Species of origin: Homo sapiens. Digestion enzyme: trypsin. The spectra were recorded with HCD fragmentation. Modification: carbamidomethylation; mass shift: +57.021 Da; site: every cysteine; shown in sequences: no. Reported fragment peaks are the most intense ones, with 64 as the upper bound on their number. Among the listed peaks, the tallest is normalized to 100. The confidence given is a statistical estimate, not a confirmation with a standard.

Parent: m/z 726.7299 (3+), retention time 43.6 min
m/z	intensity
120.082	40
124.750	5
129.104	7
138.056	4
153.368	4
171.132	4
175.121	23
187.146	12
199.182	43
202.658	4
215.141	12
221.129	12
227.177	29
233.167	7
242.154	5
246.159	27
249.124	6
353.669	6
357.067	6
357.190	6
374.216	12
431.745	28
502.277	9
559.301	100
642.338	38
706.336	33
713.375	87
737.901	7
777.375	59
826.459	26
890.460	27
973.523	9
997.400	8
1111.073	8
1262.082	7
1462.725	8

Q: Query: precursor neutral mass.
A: Result 2177.168 Da; calc: (m/z − 1.00728) × 3.

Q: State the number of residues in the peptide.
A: It contains 19 residues.

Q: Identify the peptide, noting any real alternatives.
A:
1. ILEQDKISITFLAM(+15.99)GQQAR - very strong, 99%

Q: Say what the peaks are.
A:
120.082: F immonium
175.121: y1
187.146: int IT-CO
199.182: a2
215.141: int IT
221.129: int TF-CO
227.177: b2
246.159: y2
249.124: int TF
353.669: y6++
357.190: y3-NH3
374.216: y3
502.277: y4
559.301: y5
642.338: y6-CH4SO
706.336: y6
713.375: y7-CH4SO
777.375: y7
826.459: y8-CH4SO
890.460: y8
973.523: y9-CH4SO

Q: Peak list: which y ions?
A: y1, y2, y3, y4, y5, y6, y7 and y8.

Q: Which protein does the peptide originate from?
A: Glutamate-rich protein 6 (ERICH6, Q7L0X2), residues 550 to 568.